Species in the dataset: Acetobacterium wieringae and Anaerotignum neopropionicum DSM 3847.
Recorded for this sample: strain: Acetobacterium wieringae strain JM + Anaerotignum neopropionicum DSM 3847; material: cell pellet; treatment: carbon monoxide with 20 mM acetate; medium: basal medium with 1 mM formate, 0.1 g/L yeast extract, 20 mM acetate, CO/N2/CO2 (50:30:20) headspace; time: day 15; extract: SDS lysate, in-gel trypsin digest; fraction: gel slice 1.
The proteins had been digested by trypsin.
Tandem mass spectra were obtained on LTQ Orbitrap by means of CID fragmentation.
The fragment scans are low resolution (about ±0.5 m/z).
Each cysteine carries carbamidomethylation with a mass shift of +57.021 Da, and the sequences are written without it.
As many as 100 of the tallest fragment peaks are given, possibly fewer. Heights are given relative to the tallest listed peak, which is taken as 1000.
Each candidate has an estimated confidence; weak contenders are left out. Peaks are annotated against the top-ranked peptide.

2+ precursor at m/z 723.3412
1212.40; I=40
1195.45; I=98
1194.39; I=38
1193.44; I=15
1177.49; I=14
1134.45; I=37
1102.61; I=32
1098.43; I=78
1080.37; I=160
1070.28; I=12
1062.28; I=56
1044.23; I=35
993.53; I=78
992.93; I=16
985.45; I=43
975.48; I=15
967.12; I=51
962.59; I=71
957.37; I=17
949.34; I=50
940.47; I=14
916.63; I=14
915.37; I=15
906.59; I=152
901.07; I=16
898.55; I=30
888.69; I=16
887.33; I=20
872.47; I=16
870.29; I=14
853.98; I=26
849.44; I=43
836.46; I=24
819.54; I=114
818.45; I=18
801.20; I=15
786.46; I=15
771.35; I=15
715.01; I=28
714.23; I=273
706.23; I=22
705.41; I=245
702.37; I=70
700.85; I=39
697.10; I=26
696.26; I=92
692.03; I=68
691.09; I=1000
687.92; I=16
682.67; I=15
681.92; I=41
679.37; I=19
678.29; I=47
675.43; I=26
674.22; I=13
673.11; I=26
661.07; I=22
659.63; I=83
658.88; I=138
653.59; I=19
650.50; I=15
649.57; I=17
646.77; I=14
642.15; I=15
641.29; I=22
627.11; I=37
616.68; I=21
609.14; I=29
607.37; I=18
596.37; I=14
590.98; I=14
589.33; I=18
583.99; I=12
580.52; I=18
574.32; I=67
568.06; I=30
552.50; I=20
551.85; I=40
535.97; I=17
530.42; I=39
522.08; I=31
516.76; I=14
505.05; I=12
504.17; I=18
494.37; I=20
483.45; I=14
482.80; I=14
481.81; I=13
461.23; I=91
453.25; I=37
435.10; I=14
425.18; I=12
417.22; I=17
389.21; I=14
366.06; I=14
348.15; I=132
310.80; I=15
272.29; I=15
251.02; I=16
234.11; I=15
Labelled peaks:
* 348.15 = y3
* 453.25 = b4
* 461.23 = y4
* 522.08 = b5-H2O
* 574.32 = y5
* 609.14 = b6-H2O
* 627.11 = b6
* 675.43 = y6
* 696.26 = b7-H2O
* 697.10 = b7-H2O 13C
* 714.23 = b7
* 819.54 = y8
* 906.59 = y9
* 985.45 = b10
* 993.53 = y10
* 1080.37 = y11 or b11-H2O
* 1098.43 = b11
* 1195.45 = y12 or b12-NH3
* 1212.40 = b12
Ranking:
1. YSDSSSSGTIINSK: 99%
Precursor error: -0.2 ppm
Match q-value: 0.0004
Precursor neutral mass: 1444.668 Da
Cleavage: one end was not made by the enzyme
Stretches of unproven order: Y1-S4, S13-K14